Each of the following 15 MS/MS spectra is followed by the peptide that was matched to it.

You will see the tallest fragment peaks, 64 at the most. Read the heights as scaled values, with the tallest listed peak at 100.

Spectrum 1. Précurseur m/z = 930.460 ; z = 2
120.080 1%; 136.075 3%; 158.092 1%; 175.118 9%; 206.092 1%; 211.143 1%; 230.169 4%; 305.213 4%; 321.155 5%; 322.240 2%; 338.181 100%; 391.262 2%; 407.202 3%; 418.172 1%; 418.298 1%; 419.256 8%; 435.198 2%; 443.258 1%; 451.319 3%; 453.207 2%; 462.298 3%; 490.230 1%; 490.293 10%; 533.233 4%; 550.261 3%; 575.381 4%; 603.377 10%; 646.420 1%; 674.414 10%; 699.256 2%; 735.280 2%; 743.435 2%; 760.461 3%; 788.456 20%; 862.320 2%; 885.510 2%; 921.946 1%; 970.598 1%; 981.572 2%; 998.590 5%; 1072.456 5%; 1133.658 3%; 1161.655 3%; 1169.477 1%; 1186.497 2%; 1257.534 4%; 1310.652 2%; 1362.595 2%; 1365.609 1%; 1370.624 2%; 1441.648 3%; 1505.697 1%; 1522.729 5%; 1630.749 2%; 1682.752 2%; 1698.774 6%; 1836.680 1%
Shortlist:
  [+304.2071]-NALANPLYC[+45.9877]PDYR [90%]
From protein: Cytochrome b-c1 complex subunit 2, mitochondrial (Uqcrc2, Q9DB77) | Residues: 184-196 | Measured neutral mass: 1858.905 Da
Matched peaks:
y1 +R: 175.12
y2 +Y: 338.18
y3 +D: 453.21
y4 +P: 550.26
y5 +C[+45.9877]: 699.26
y6 +Y: 862.32
y8 +PL: 1072.46
y9 +N: 1186.50
y10 +A: 1257.53
y11 +L: 1370.62
y12 +A: 1441.65
b1 +[+304.2071]-N: 419.26
b2 +A: 490.29
b3 +L: 603.38
b4 +A: 674.41
b5 +N: 788.46
b6 +P: 885.51
b7 +L: 998.59
b8 +Y: 1161.66
b9 +C[+45.9877]: 1310.65
b11 +PD: 1522.73
y1-NH3: 158.09
y2-NH3: 321.16
y3-H2O: 435.20
y4-NH3: 533.23
y9-NH3: 1169.48
b7-NH3: 981.57
b11-NH3: 1505.70
a1: 391.26
a2: 462.30
a3: 575.38
a4: 646.42
a5: 760.46
a7: 970.60
a8: 1133.66
p-NH3²⁺: 921.95
int PL: 211.14
int PLYC[+45.9877]PD: 735.28
imm. Y: 136.08
whole tag: 305.21

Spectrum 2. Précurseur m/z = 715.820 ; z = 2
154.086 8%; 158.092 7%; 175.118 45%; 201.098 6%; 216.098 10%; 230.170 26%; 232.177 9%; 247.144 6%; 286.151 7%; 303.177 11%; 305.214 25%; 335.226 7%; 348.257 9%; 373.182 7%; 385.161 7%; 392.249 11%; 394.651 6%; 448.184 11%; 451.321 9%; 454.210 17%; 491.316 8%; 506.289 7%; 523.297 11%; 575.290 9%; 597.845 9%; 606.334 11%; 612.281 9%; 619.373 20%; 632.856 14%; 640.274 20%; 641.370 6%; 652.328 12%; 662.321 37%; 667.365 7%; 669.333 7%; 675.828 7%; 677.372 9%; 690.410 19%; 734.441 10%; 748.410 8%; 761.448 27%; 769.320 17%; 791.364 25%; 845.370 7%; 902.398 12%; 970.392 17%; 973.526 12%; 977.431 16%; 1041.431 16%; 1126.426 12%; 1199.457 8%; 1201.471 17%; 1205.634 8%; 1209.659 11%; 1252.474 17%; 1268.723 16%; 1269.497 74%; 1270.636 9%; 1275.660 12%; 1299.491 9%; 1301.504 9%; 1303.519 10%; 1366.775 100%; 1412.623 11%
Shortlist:
  [+304.2071]-C[+45.9877]GEESGGASQR [90%]
From protein: Pleckstrin homology-like domain family B member 1 (Phldb1, Q6PDH0) | Residues: 669-679 | Measured neutral mass: 1429.625 Da
Matched peaks:
y1 +R: 175.12
y2 +Q: 303.18
y6: 575.29
y7 +S: 662.32
y8 +E: 791.36
y10 +GE: 977.43
b1 +[+304.2071]-C[+45.9877]: 454.21
b3 +GE: 640.27
b4 +E: 769.32
b7 +SGG: 970.39
b8 +A: 1041.43
y1-NH3: 158.09
y2-NH3: 286.15
y3-NH3: 373.18
y9-H2O: 902.40
a3: 612.28
int GAS: 216.10
whole tag: 305.21

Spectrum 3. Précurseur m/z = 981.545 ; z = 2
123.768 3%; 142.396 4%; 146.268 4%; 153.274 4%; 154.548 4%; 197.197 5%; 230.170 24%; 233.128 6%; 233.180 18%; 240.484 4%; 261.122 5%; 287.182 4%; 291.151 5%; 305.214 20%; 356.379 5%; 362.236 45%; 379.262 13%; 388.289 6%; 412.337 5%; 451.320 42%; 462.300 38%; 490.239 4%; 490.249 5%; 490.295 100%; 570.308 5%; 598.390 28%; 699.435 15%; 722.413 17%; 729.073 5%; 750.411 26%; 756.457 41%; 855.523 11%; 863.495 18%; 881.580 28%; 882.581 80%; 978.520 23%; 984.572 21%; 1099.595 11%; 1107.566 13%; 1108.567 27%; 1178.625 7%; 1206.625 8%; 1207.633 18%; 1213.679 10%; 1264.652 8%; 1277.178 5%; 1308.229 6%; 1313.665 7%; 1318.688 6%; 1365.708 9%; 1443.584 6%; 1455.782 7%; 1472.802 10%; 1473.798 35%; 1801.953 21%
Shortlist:
  (tmtpro)-GQPYIDEVGTFK(tmtpro) [99%]
PTMs: a TMTpro tag on the N-terminus and a TMTpro tag on K12 | Elemental formula: C78[13C]14H142N16[15N]4O26 | From protein: Myelin protein P0 (Mpz, A0A5F8MPM4) | Residues: 85-96 | Measured neutral mass: 1961.075 Da
Matched peaks:
y1 +K(tmtpro): 451.32
y2 +F: 598.39
y3 +T: 699.44
y4 +G: 756.46
y5 +V: 855.52
y6 +E: 984.57
y7 +D: 1099.60
y10 +PYI: 1472.80
b1 +(tmtpro)-G: 362.24
b2 +Q: 490.30
b4 +PY: 750.41
b5 +I: 863.50
b6 +D: 978.52
b7 +E: 1107.57
b8 +V: 1206.63
y10-NH3: 1455.78
a2: 462.30
a4: 722.41
int PY-CO: 233.13
int PY: 261.12
whole tag: 305.21

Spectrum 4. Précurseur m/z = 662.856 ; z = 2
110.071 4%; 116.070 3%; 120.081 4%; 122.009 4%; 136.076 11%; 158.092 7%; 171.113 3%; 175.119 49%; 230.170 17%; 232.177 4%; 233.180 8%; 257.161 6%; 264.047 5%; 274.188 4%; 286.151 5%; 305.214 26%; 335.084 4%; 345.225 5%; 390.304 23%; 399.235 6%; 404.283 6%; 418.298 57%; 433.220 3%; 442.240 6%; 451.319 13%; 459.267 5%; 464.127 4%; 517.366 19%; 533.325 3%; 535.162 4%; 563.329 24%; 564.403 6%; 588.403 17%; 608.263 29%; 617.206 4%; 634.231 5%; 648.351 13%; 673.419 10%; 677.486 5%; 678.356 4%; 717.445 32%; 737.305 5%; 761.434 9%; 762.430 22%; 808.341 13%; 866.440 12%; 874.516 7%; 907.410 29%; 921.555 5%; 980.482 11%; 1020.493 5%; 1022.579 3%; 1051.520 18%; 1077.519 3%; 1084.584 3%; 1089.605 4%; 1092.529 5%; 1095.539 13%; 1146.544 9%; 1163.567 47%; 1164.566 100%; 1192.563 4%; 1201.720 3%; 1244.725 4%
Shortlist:
  [+304.2071]-IVAEC[+45.9877]NAVR [90%]
Measured neutral mass: 1323.697 Da
Matched peaks:
y1 +R: 175.12
y2 +V: 274.19
y3 +A: 345.23
y4 +N: 459.27
y5 +C[+45.9877]: 608.26
y6 +E: 737.31
y7 +A: 808.34
y8 +V: 907.41
b1 +[+304.2071]-I: 418.30
b2 +V: 517.37
b3 +A: 588.40
b4 +E: 717.45
b5 +C[+45.9877]: 866.44
b6 +N: 980.48
b7 +A: 1051.52
y1-NH3: 158.09
y2-NH3: 257.16
y4-NH3: 442.24
a1: 390.30
int VA: 171.11
int C[+45.9877]N: 264.05
int C[+45.9877]NA: 335.08
int AEC[+45.9877]N: 464.13
whole tag: 305.21

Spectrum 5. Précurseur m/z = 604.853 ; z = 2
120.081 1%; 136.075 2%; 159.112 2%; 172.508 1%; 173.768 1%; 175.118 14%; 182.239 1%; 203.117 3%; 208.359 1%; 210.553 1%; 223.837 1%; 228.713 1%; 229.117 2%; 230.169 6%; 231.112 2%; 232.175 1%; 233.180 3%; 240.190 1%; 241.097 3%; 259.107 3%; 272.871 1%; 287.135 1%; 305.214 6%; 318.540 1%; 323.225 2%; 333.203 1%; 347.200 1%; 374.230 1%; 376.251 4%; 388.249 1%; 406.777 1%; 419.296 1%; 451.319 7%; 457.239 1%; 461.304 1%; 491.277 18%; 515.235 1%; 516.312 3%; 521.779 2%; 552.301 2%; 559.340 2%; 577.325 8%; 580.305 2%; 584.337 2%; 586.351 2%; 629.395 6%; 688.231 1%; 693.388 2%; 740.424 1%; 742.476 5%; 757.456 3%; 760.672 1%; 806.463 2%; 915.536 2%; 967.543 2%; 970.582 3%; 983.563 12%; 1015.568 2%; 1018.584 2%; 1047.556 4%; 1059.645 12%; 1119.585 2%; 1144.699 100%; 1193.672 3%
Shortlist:
  (tmtpro)-M(ox)QILVER [90%]
PTMs: a TMTpro tag on the N-terminus and oxidation on M1 | Elemental formula: C46[13C]7H94N12[15N]2O15S | From protein: E3 ubiquitin-protein ligase UBR4 (Ubr4, A2AN08) | Residues: 4628-4634 | Measured neutral mass: 1207.691 Da
Matched peaks:
y1 +R: 175.12
y4 +LVE: 516.31
y5 +I: 629.40
y6 +Q: 757.46
b2 +(tmtpro)-M(ox)Q: 580.31
b3 +I: 693.39
y2-NH3: 287.14
y6-NH3: 740.42
b4-CH4SO: 742.48
b6-CH4SO: 970.58
whole tag: 305.21

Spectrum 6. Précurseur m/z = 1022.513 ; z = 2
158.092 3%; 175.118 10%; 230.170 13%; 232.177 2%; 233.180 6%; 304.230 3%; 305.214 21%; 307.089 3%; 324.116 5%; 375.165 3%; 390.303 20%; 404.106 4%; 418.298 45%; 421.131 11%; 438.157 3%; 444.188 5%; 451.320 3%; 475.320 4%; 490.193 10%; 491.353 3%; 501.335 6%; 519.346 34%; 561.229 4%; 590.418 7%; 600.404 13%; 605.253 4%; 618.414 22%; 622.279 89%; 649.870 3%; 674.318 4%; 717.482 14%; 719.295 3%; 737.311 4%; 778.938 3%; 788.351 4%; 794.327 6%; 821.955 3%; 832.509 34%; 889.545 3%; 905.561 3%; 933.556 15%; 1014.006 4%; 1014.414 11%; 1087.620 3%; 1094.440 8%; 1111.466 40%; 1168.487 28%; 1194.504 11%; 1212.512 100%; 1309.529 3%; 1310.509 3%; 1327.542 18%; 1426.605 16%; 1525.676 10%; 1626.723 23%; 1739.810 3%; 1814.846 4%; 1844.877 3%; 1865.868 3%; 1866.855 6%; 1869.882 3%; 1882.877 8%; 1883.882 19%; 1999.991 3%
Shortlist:
  [+304.2071]-LTVVDTPGYGDAINC[+45.9877]R [90%]
From protein: Septin-2 (Septin2, P42208) | Residues: 97-112 | Measured neutral mass: 2043.011 Da
Matched peaks:
y1 +R: 175.12
y2 +C[+45.9877]: 324.12
y3 +N: 438.16
y5 +AI: 622.28
y6 +D: 737.31
y7 +G: 794.33
y9 +GY: 1014.41
y10 +P: 1111.47
y11 +T: 1212.51
y12 +D: 1327.54
y13 +V: 1426.61
y14 +V: 1525.68
y15 +T: 1626.72
b1 +[+304.2071]-L: 418.30
b2 +T: 519.35
b3 +V: 618.41
b4 +V: 717.48
b5 +D: 832.51
b6 +T: 933.56
b8 +PG: 1087.62
y1-NH3: 158.09
y2-NH3: 307.09
y3-NH3: 421.13
y5-NH3: 605.25
y6-H2O: 719.30
y10-NH3: 1094.44
y11-H2O: 1194.50
y12-H2O: 1309.53
y12-NH3: 1310.51
b2-H2O: 501.34
b3-H2O: 600.40
a1: 390.30
a2: 491.35
a3: 590.42
a6: 905.56
p-NH3²⁺: 1014.01
int PGYG: 375.17
int PGYGD: 490.19
int PGYGDA: 561.23
whole tag: 305.21

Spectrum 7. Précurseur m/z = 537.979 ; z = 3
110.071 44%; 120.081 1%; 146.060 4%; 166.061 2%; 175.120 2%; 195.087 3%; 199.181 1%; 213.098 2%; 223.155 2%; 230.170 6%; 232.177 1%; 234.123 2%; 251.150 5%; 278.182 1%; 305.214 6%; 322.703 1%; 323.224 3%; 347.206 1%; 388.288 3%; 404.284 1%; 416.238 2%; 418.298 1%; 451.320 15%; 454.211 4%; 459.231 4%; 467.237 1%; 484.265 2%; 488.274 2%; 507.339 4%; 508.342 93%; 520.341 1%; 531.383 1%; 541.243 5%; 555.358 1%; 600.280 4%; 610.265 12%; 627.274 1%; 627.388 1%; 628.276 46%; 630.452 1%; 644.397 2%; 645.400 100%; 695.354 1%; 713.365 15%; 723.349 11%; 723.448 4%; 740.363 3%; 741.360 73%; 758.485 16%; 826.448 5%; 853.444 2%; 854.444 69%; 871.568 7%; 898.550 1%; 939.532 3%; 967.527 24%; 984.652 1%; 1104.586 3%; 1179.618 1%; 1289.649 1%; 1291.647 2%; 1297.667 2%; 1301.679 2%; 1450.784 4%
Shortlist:
  [+304.2071]-C[+45.9877]SSILLHGK[+304.2071] [90%]
From protein: Sodium/potassium-transporting ATPase subunit alpha-1 (Atp1a1, Q8VDN2) | Residues: 518-526 | Measured neutral mass: 1610.915 Da
Matched peaks:
y1 +K[+304.2071]: 451.32
y2 +G: 508.34
y3 +H: 645.40
y4 +L: 758.49
y5 +L: 871.57
y6 +I: 984.65
b1 +[+304.2071]-C[+45.9877]: 454.21
b2 +S: 541.24
b3 +S: 628.28
b4 +I: 741.36
b5 +L: 854.44
b6 +L: 967.53
b7 +H: 1104.59
y3-H2O: 627.39
b3-H2O: 610.27
b4-H2O: 723.35
a3: 600.28
a4: 713.37
a5: 826.45
a6: 939.53
int HG: 195.09
int LH-CO: 223.16
int LH: 251.15
imm. H: 110.07
whole tag: 305.21

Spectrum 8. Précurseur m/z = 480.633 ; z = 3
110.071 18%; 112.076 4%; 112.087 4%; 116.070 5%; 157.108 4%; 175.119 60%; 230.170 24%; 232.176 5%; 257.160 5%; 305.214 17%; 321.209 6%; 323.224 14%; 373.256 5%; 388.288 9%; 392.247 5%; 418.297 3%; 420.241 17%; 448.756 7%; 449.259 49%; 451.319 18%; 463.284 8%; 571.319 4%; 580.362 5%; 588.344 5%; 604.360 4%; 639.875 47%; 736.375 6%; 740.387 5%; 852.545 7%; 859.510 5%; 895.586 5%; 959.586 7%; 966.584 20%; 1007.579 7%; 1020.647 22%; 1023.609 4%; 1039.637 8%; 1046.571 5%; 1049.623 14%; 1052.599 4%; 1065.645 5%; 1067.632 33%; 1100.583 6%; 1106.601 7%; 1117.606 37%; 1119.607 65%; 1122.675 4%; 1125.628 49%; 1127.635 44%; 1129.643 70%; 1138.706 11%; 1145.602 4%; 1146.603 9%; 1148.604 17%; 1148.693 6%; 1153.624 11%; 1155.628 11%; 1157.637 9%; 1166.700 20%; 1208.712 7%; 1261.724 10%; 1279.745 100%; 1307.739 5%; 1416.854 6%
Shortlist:
  (tmtpro)-DK(tmtpro)NTVVR [99%]
PTMs: a TMTpro tag on the N-terminus and a TMTpro tag on K2 | Elemental formula: C50[13C]14H112N14[15N]4O18 | From protein: Stalled ribosome sensor GCN1 (Gcn1, E9PVA8) | Residues: 2603-2609 | Measured neutral mass: 1438.877 Da
Matched peaks:
y1 +R: 175.12
y3 +VV: 373.26
y5 +NT: 588.34
y6 +K(tmtpro): 1020.65
b1 +(tmtpro)-D: 420.24
b2 +K(tmtpro): 852.55
b3 +N: 966.58
b4 +T: 1067.63
b5 +V: 1166.70
y1-H2O: 157.11
y2-NH3: 257.16
y5-NH3: 571.32
b4-H2O: 1049.62
b5-H2O: 1148.69
a1: 392.25
a4: 1039.64
a5: 1138.71
imm. R-NH3: 112.09
whole tag: 305.21

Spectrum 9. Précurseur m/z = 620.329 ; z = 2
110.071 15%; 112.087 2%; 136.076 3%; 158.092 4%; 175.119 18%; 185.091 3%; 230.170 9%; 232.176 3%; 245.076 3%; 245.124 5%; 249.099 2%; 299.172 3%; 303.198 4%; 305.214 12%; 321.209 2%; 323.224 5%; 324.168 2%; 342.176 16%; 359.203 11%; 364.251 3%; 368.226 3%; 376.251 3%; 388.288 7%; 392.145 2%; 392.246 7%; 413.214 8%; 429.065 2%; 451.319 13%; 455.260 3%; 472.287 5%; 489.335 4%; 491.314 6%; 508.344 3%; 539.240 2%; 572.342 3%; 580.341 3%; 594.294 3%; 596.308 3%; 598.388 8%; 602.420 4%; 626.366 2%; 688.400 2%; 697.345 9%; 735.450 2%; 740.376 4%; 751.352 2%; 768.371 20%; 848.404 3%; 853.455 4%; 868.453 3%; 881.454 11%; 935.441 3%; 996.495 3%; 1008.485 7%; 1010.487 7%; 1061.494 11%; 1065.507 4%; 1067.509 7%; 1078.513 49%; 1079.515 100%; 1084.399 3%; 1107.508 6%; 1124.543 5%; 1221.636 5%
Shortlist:
  [+304.2071]-SVQC[+45.9877]LPSR [90%]
From protein: Sushi repeat-containing protein SRPX2 (Srpx2, Q8R054) | Residues: 105-112 | Measured neutral mass: 1238.643 Da
Matched peaks:
y1 +R: 175.12
y3 +PS: 359.20
y4 +L: 472.29
y7 +VQC[+45.9877]: 848.40
b1 +[+304.2071]-S: 392.25
b2 +V: 491.31
b4 +QC[+45.9877]: 768.37
b5 +L: 881.45
y1-NH3: 158.09
y2-NH3: 245.12
y3-NH3: 342.18
y4-NH3: 455.26
a1: 364.25
a4: 740.38
a5: 853.46
imm. R-NH3: 112.09
whole tag: 305.21

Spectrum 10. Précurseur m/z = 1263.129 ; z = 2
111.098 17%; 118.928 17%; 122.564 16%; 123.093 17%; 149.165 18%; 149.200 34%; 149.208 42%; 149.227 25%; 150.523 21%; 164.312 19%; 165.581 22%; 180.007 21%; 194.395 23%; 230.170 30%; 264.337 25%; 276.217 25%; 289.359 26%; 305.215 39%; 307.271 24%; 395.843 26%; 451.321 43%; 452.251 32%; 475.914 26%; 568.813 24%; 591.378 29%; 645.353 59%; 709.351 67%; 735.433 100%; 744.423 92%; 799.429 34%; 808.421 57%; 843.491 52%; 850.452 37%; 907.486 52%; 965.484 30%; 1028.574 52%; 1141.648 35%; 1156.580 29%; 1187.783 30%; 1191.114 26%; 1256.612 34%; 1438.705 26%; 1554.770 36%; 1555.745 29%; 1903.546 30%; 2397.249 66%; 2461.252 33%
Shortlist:
  (tmtpro)-M(ox)QEVVANLQYDDGSGM(ox)K(tmtpro) [90%]
PTMs: a TMTpro tag on the N-terminus, oxidation on M1, oxidation on M16 and a TMTpro tag on K17 | Elemental formula: C94[13C]14H175N23[15N]4O37S2 | From protein: DNA damage-binding protein 1 (Ddb1, Q3U1J4) | Residues: 1105-1121 | Measured neutral mass: 2524.243 Da
Matched peaks:
y1 +K(tmtpro): 451.32
y5: 799.43
b1 +(tmtpro)-M(ox): 452.25
b3 +QE: 709.35
b4 +V: 808.42
b5 +V: 907.49
y3-CH4SO: 591.38
y5-CH4SO: 735.43
y7-CH4SO: 965.48
y9-CH4SO: 1256.61
y12-CH4SO: 1554.77
b3-CH4SO: 645.35
b4-CH4SO: 744.42
b5-CH4SO: 843.49
b7-CH4SO: 1028.57
b8-CH4SO: 1141.65
whole tag: 305.22

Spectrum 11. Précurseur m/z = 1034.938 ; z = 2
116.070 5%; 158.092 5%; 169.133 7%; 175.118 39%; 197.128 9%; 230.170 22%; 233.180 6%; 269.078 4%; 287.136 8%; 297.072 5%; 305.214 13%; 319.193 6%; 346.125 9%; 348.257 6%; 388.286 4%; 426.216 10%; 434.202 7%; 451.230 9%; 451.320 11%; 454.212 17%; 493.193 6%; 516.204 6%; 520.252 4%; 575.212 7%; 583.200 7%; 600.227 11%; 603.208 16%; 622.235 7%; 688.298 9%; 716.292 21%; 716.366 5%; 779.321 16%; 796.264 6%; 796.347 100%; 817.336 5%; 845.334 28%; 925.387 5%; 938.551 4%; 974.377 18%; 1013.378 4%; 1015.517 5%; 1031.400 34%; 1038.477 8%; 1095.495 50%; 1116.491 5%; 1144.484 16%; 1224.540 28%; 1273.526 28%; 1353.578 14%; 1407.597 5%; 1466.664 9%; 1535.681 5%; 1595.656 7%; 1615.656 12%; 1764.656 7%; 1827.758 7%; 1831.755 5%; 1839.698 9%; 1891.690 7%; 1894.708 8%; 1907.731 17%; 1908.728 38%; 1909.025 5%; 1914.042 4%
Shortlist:
  [+304.2071]-C[+45.9877]C[+45.9877]LEEGLEPVC[+45.9877]FER [90%]
From protein: Flavin-containing monooxygenase 5 (Fmo5, P97872) | Residues: 21-34 | Measured neutral mass: 2067.861 Da
Matched peaks:
y1 +R: 175.12
y3 +FE: 451.23
y4 +C[+45.9877]: 600.23
y6 +PV: 796.35
y7 +E: 925.39
y8 +L: 1038.48
y9 +G: 1095.50
y10 +E: 1224.54
y11 +E: 1353.58
y12 +L: 1466.66
y13 +C[+45.9877]: 1615.66
b1 +[+304.2071]-C[+45.9877]: 454.21
b2 +C[+45.9877]: 603.21
b3 +L: 716.29
b4 +E: 845.33
b5 +E: 974.38
b6 +G: 1031.40
b7 +L: 1144.48
b8 +E: 1273.53
y1-NH3: 158.09
y2-NH3: 287.14
y3-NH3: 434.20
y4-NH3: 583.20
y6-NH3: 779.32
a1: 426.22
a2: 575.21
a3: 688.30
a4: 817.34
a7: 1116.49
int PV-CO: 169.13
int PV: 197.13
int C[+45.9877]F-CO: 269.08
int C[+45.9877]F: 297.07
int PVC[+45.9877]: 346.13
int PVC[+45.9877]F: 493.19
int PVC[+45.9877]FE: 622.24
whole tag: 305.21

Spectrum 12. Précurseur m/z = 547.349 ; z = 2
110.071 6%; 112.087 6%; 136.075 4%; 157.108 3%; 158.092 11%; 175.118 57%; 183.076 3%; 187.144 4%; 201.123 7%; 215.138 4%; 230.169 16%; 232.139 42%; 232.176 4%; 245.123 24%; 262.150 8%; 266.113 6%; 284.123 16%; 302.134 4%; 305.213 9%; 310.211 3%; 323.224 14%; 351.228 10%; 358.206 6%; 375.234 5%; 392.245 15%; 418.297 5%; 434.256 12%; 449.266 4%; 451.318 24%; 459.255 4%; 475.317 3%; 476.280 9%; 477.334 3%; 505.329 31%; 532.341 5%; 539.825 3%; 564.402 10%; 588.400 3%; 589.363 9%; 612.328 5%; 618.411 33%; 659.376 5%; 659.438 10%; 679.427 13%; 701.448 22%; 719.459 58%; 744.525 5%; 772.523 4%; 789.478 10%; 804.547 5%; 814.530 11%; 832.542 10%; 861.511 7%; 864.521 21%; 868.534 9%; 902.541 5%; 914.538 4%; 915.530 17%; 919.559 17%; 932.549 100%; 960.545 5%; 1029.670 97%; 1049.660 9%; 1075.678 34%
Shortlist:
  (tmtpro)-SILTISR [99%]
PTMs: a TMTpro tag on the N-terminus | Elemental formula: C42[13C]7H89N11[15N]2O14 | From protein: Methionine--tRNA ligase, cytoplasmic (Mars1, Q68FL6) | Residues: 709-715 | Measured neutral mass: 1092.683 Da
Matched peaks:
y1 +R: 175.12
y2 +S: 262.15
y3 +I: 375.23
y4 +T: 476.28
y5 +L: 589.36
b1 +(tmtpro)-S: 392.25
b2 +I: 505.33
b3 +L: 618.41
b4 +T: 719.46
b5 +I: 832.54
y1-H2O: 157.11
y1-NH3: 158.09
y2-NH3: 245.12
y3-NH3: 358.21
y4-NH3: 459.26
b4-H2O: 701.45
b5-H2O: 814.53
a2: 477.33
a5: 804.55
imm. R-NH3: 112.09
whole tag: 305.21

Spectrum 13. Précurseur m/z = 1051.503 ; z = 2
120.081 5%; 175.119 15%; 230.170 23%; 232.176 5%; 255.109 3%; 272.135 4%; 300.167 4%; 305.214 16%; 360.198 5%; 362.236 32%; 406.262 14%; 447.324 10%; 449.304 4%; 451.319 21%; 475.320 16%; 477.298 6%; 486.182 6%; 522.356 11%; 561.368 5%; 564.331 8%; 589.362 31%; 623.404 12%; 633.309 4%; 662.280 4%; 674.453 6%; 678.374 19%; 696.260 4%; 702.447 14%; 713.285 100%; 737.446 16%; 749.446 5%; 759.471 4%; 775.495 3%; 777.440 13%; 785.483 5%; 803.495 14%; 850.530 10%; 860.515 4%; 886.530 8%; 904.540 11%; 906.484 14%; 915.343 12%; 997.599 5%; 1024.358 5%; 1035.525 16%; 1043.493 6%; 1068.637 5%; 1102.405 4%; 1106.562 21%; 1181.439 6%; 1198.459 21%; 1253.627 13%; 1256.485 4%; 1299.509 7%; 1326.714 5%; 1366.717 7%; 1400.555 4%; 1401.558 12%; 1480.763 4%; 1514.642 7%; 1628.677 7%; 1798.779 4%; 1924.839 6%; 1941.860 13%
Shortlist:
  [+304.2071]-GLNLTTPGESDGFC[+45.9877]ANR [90%]
From protein: Coronin-7 (Coro7, Q9D2V7) | Residues: 489-505 | Measured neutral mass: 2100.991 Da
Matched peaks:
y1 +R: 175.12
y3 +AN: 360.20
y6 +GFC[+45.9877]: 713.29
y8 +SD: 915.34
y11 +PGE: 1198.46
y12 +T: 1299.51
y13 +T: 1400.56
b1 +[+304.2071]-G: 362.24
b2 +L: 475.32
b3 +N: 589.36
b4 +L: 702.45
b5 +T: 803.50
b6 +T: 904.54
y2-NH3: 272.14
y6-NH3: 696.26
y11-NH3: 1181.44
b5-H2O: 785.48
b6-H2O: 886.53
a2: 447.32
a3: 561.37
a4: 674.45
a5: 775.50
int PGESD: 486.18
imm. F: 120.08
whole tag: 305.21

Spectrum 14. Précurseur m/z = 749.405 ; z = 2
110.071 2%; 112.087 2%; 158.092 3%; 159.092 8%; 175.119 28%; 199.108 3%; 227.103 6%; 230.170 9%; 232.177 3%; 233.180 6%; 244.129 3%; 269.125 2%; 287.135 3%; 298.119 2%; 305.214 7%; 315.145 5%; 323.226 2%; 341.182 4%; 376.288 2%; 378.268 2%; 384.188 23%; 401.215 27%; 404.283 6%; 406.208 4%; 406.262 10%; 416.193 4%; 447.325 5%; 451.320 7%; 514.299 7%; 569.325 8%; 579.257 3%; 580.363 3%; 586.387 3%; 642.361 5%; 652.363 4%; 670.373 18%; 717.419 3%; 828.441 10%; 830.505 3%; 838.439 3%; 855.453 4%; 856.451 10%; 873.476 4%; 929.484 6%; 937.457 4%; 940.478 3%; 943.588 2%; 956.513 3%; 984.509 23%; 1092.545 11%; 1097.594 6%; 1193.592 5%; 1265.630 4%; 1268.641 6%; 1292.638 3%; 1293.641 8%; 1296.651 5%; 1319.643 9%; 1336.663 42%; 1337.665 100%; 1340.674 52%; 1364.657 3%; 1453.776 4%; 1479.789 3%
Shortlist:
  (tmtpro)-TYTWQIPER [99%]
PTMs: a TMTpro tag on the N-terminus | Elemental formula: C63[13C]7H105N15[15N]2O19 | From protein: Ceruloplasmin (Cp, Q61147) | Residues: 851-859 | Measured neutral mass: 1496.795 Da
Matched peaks:
y1 +R: 175.12
y3 +PE: 401.22
y4 +I: 514.30
y5 +Q: 642.36
y6 +W: 828.44
y7 +T: 929.48
y8 +Y: 1092.55
b1 +(tmtpro)-T: 406.26
b2 +Y: 569.33
b3 +T: 670.37
b4 +W: 856.45
b5 +Q: 984.51
b6 +I: 1097.59
y1-NH3: 158.09
y2-NH3: 287.14
y3-NH3: 384.19
y6-NH3²⁺: 406.21
b3-H2O: 652.36
b4-H2O: 838.44
a1: 378.27
a5: 956.51
int TWQ: 416.19
int YTWQ: 579.26
imm. R-NH3: 112.09
imm. W: 159.09
whole tag: 305.21

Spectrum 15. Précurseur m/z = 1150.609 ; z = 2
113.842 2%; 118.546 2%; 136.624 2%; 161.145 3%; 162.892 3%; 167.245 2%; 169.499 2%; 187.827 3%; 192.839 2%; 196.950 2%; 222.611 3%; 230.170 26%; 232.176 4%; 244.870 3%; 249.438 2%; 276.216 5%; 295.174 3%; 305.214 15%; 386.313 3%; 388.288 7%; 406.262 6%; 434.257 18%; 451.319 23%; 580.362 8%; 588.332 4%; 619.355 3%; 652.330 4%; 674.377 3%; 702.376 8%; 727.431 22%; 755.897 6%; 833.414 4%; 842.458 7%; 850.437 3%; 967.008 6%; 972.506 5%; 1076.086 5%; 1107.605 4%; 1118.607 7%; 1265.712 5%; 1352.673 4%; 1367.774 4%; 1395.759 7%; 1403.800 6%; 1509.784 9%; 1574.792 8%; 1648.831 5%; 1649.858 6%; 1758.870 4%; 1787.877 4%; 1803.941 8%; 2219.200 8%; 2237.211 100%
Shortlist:
  (tmtpro)-EM(ox)ANMK(tmtpro)EDFEK(tmtpro) [95%]
PTMs: a TMTpro tag on the N-terminus, oxidation on M2, a TMTpro tag on K6 and a TMTpro tag on K11 | Elemental formula: C81[13C]21H165N17[15N]6O31S2 | From protein: Myosin-4 (Myh4, Q5SX39) | Residues: 852-862 | Measured neutral mass: 2299.203 Da
Matched peaks:
y1 +K(tmtpro): 451.32
y2 +E: 580.36
y3 +F: 727.43
y4 +D: 842.46
y6 +K(tmtpro)E: 1403.80
b1 +(tmtpro)-E: 434.26
b3 +M(ox)A: 652.33
b3-CH4SO: 588.33
b4-CH4SO: 702.38
b5-CH4SO: 833.41
b6-CH4SO: 1265.71
b8-CH4SO: 1509.78
a1: 406.26
p-CH4SO²⁺: 1118.61
whole tag: 305.21

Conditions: Material from Mus musculus was analysed. Digestion enzyme: trypsin. The instrument was Orbitrap Fusion Lumos.